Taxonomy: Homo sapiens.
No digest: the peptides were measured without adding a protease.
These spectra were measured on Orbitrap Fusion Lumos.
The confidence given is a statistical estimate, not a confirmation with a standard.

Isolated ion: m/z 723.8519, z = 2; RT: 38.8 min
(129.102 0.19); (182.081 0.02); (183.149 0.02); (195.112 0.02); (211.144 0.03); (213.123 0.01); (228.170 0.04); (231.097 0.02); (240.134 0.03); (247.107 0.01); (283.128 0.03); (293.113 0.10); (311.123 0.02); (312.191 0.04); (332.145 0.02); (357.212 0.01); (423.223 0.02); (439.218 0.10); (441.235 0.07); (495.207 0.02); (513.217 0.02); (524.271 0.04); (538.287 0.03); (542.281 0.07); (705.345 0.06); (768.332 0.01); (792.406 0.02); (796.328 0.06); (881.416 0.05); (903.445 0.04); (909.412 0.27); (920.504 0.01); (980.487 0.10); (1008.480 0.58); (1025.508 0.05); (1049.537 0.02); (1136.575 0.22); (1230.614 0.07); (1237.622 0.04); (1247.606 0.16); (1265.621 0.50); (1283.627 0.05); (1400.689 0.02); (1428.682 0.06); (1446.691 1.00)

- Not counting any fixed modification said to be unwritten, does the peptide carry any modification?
  None to report.

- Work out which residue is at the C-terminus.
  Tyrosine, written Y.

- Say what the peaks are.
  182.081 y1 | 311.123 y2 | 439.218 y3 | 538.287 y4 | 1230.614 y9 | 796.328 b6 | 909.412 b7 | 1008.480 b8 | 1136.575 b9 | 1265.621 b10 | 293.113 y2-H2O | 1247.606 b10-H2O | 768.332 a6 | 881.416 a7 | 980.487 a8 | 1237.622 a10 | 1446.691 precursor | 228.170 VK internal | 357.212 VKE internal

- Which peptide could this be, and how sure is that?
  - SEMREYIVKEY | 99%